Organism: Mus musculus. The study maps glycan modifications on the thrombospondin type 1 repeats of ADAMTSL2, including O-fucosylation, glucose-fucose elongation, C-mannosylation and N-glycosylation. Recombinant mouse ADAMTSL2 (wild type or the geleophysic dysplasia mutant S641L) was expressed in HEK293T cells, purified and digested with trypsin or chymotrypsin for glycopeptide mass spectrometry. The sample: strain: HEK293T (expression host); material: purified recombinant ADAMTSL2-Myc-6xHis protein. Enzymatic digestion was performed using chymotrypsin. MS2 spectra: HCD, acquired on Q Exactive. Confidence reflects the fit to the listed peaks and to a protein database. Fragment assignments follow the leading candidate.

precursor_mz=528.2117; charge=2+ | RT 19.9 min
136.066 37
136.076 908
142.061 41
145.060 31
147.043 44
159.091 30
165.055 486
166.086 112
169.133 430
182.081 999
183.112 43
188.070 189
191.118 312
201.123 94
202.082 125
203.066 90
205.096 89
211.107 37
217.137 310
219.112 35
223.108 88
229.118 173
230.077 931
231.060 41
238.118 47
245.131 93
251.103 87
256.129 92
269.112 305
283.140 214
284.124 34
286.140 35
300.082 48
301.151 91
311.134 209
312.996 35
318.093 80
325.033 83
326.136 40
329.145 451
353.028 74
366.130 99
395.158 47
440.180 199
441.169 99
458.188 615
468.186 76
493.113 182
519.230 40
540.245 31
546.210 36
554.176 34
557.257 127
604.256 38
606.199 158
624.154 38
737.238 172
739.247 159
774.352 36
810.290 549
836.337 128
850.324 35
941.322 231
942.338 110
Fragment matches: 136.076 Y immonium, 145.060 a1, 182.081 y1, 201.123 int VE-28, 202.082 a2, 203.066 int DS, 211.107 int VE-18, 229.118 int VE, 230.077 b2, 231.060 int DD, 251.103 y2-18, 269.112 y2, 286.140 int GVE, 300.082 int DDS-18, 301.151 a3, 311.134 b3-18, 318.093 int DDS, 329.145 b3, 366.130 y3-18, 440.180 b4-18, 458.188 b4, 557.257 b5
ID: (+57.02)-DGVEVDDSY
Confidence: 65%
Close rivals: D(+57.02)GVEVDDSY 5%; another sequence or form 30%
The peaks do not settle the modification site.